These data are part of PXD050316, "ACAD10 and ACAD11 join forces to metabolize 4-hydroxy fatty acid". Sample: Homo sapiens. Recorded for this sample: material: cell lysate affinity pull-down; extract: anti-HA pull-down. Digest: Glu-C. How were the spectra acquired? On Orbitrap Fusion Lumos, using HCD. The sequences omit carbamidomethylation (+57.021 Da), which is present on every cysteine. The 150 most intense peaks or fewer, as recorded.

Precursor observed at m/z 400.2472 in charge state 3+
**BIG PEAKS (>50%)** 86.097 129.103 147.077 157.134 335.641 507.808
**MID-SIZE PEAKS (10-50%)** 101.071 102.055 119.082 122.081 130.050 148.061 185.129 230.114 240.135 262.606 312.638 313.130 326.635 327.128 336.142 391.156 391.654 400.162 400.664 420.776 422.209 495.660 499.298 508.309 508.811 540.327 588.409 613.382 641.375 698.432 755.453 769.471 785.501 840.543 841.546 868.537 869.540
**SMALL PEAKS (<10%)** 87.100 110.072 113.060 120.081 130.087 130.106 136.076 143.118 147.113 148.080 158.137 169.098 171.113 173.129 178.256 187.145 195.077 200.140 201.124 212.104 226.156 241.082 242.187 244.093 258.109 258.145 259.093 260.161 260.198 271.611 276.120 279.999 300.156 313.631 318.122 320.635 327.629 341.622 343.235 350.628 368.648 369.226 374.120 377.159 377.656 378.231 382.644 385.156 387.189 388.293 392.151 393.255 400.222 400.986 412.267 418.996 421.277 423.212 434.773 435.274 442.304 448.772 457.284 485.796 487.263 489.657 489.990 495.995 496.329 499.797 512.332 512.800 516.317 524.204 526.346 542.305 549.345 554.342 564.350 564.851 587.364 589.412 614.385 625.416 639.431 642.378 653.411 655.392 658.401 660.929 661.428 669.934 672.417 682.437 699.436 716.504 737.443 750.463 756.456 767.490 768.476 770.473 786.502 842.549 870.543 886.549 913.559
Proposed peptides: {"AITQIRAKGLQ": "99%"}
PTMs: none | Precursor error: +0.3 ppm | Protein match: Acyl-CoA dehydrogenase family member 10 (ACAD10, Q6JQN1) | Position in protein: 141-151 | Neutral mass: 1197.720 Da | Peptide ends: one end was not made by the enzyme | Order taken from the database: A7-G9
What each peak is: 86.10 imm(L/I), 87.10 imm(L/I) 13C, 101.07 imm(Q), 130.05 y1-NH3, 147.08 y1, 148.08 y1 13C, 157.13 a2, 158.14 a2 13C, 185.13 b2, 260.16 y2, 300.16 y3-NH3, 393.26 y7++, 448.77 y8-NH3++, 457.28 y8++, 499.30 y9-NH3++, 499.80 y9-NH3++ 13C, 507.81 y9++, 508.31 y9++ 13C, 508.81 y9++ 13C2, 516.32 y5, 564.35 y10++, 564.85 y10++ 13C, 655.39 y6-NH3, 672.42 y6, 768.48 y7-NH3, 785.50 y7, 786.50 y7 13C, 913.56 y8